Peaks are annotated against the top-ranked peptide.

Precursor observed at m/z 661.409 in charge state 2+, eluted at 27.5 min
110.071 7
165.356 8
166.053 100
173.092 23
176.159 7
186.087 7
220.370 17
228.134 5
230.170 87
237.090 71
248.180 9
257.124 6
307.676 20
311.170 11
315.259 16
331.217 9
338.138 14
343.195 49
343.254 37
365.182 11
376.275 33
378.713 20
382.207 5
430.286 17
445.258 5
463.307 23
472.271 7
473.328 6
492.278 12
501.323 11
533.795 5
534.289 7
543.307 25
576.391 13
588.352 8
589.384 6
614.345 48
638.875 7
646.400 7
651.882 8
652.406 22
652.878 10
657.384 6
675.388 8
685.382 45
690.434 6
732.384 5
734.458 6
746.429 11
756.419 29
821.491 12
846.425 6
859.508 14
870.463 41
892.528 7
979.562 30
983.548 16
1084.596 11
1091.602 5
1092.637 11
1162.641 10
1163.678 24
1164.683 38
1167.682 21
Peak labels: 230.170 cleaved tag; 343.254 b1; 376.275 y1; 979.562 y8; 463.307 y2; 652.406 prec-H2O++; 430.286 b2; 315.259 a1; 859.508 b7; 576.391 y3; 821.491 y6; 501.323 b3; 746.429 b6; 675.388 b5; 588.352 b4; 892.528 y7; 734.458 y5; 473.328 a3
Best match: [+229.1629]-LSASSAISK[+229.1629], 0.99
Modifications: a TMT 6/10/11-plex tag on the N-terminus and a TMT 6/10/11-plex tag on K9
Formula: C52[13C]8H106N12[15N]2O18
Calculated mass: 1320.8019 Da
Explained intensity: 31%
Backbone bonds with an ion: 8 of 8
Measured neutral mass: 1320.803 Da
Residues whose order the peaks leave open: none

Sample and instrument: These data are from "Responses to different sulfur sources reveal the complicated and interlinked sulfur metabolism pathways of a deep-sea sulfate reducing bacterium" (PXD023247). The biological material was derived from Oceanidesulfovibrio marinus. Sample details: run type: fraction series; strain: CS1; material: cells. Proteolysis was carried out with trypsin. Mass spectrometer Q Exactive Plus, fragmentation HCD.